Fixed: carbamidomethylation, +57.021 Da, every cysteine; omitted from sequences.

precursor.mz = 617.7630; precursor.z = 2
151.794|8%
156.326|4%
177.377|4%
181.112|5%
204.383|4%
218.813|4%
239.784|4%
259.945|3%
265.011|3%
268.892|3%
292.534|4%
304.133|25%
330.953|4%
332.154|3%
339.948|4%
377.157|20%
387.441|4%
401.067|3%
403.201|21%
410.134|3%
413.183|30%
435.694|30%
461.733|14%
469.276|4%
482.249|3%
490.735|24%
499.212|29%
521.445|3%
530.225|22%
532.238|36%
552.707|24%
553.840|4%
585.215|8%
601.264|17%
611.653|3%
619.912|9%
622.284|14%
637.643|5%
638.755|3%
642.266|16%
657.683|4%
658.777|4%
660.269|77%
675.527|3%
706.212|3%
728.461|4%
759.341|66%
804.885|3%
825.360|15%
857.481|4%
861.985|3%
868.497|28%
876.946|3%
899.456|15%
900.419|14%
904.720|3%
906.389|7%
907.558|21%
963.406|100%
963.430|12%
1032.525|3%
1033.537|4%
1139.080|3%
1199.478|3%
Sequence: DGVGM(+15.99)VEY(+79.97)LR
Probability correct: 0.90
Modified residues: oxidation on M5 and phosphorylation on Y8
Precursor error: +1.1 ppm
Share of listed intensity explained: 37%
Bond coverage: 4 of 9
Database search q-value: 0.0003
Measured neutral mass: 1233.511 Da
Stretches of unproven order: D1-V3, E7-R10
Peak identities: {"y4": 660.269, "y5 +V": 759.341, "y6 +M(+15.99)": 906.389, "y7 +G": 963.406, "y4-H2O": 642.266, "VGM(+15.99) internal": 304.133, "VGM(+15.99)V internal": 403.201}

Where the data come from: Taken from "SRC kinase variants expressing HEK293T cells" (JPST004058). Biological source: Homo sapiens. Experimental condition: strain: HEK293T; material: cell lysate; extract: TiO2 phosphopeptide enrichment. The proteins had been digested by trypsin.